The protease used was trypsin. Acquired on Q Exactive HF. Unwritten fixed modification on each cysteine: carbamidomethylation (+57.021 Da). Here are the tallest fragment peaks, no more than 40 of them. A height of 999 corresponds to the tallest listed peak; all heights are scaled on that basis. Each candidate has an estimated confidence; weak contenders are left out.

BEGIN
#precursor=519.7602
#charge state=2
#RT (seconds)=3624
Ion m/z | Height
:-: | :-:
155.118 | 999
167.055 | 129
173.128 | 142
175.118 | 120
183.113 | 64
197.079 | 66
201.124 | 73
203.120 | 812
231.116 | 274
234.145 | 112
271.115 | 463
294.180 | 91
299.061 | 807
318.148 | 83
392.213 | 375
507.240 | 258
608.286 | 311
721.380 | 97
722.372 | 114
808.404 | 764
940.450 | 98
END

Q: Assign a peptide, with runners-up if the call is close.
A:
1. VMSLTDGTSK | very strong, 99%

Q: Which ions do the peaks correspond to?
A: 173.128 -> internal SL-CO, 183.113 -> internal SL-H2O, 201.124 -> internal SL, 203.120 -> a2, 231.116 -> b2, 234.145 -> y2, 318.148 -> b3, 392.213 -> y4, 507.240 -> y5, 608.286 -> y6, 721.380 -> y7, 808.404 -> y8

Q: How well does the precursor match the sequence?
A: Expected m/z 519.7604; deviation -0.4 ppm.

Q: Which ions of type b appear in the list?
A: b2 and b3.

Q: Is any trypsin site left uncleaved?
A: It has none.

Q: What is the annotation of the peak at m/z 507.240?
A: The peak at m/z 507.240 comes from y5, that is, the last 5 residues (DGTSK), charge 1+.